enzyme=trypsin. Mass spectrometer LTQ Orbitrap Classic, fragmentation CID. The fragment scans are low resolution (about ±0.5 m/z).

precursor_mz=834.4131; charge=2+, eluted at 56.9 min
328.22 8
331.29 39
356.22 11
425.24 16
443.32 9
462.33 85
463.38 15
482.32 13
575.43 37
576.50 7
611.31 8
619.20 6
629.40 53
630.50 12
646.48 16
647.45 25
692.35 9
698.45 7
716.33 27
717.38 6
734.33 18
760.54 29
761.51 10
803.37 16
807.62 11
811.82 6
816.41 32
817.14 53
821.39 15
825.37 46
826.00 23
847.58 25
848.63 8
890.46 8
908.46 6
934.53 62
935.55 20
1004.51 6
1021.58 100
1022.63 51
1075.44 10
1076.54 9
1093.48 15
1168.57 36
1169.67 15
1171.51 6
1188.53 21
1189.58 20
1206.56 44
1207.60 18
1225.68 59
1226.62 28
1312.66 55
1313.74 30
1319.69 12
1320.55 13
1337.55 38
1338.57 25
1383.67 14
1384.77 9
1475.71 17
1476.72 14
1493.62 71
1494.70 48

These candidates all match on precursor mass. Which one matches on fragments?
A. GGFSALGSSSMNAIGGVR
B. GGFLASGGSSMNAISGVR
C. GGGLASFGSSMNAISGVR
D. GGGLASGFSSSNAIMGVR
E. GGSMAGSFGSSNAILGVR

D: GGGLASGFSSSNAIMGVR. Looking at matched b and y ions, we get 5 for A, 11 for B, 16 for C, 23 for D and 5 for E.

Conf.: 99%
Fragment assignments: 1021.58 (y10); 462.33 (y4); 1493.62 (b17); 934.53 (y9); 1225.68 (y12); 1312.66 (y13); 629.40 (b8-H2O); 1494.70 (b17 isotope); 825.37 (precursor-H2O 2+); 1206.56 (b14); 331.29 (y3); 1337.55 (b15); 575.43 (y5); 1168.57 (y11); 1313.74 (y13 isotope); 760.54 (y7); 1226.62 (y12 isotope); 716.33 (b9-H2O); 847.58 (y8); 1338.57 (b15 isotope); 647.45 (b8); 1188.53 (b14-H2O); 935.55 (y9 isotope); 1207.60 (b14 isotope); 734.33 (b9); 1475.71 (b17-H2O); 803.37 (b10-H2O); 425.24 (b6-H2O); 646.48 (y6); 463.38 (y4 isotope); 1169.67 (y11 isotope); 1093.48 (b13); 821.39 (b10); 1383.67 (y14); 482.32 (b7-H2O); 1320.55 (b15-NH3); 630.50 (b8-H2O isotope); 1319.69 (b15-H2O); 356.22 (b5); 1075.44 (b13-H2O); 761.51 (y7 isotope); 692.35 (y14 2+); 443.32 (b6); 1384.77 (y14 isotope); 848.63 (y8 isotope); 328.22 (a5); 890.46 (b11-H2O); 576.50 (y5 isotope); 717.38 (b9-H2O isotope); 908.46 (b11); 619.20 (a8)